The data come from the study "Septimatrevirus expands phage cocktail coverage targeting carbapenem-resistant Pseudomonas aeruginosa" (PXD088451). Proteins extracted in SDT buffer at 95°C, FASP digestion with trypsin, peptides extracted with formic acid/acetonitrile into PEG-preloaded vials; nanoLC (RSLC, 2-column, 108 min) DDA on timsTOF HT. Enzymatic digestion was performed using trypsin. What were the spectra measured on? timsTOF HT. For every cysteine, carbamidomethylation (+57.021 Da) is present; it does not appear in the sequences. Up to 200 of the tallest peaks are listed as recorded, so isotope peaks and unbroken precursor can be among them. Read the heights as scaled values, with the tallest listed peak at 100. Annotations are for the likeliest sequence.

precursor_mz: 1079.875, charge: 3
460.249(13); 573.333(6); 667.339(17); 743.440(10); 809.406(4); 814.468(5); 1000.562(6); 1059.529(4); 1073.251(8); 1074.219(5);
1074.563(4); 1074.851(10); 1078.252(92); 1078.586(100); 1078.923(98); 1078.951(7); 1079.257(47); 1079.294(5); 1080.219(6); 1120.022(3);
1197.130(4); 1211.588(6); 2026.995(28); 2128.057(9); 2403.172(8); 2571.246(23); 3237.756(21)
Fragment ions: y_4 at 460.249, y_5 at 573.333, b_6 at 667.339, y_7 at 743.440, y_15^2 at 809.406, y_8 at 814.468, y_9 at 1000.562, y_21-NH3^2 at 1120.022, b_11 at 1211.588, y_19 at 2026.995, y_20 at 2128.057, y_22 at 2403.172, y_24 at 2571.246
Assignment: LNDPNLPAFQTPPSQGWSTADWAGIIGDIR (prob. 0.90)
Modifications: none
Theoretical neutral mass: 3236.5891 Da
Explained intensity: 25%
Cleavages seen: 10 of 29
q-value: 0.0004
Neutral mass: 3236.603 Da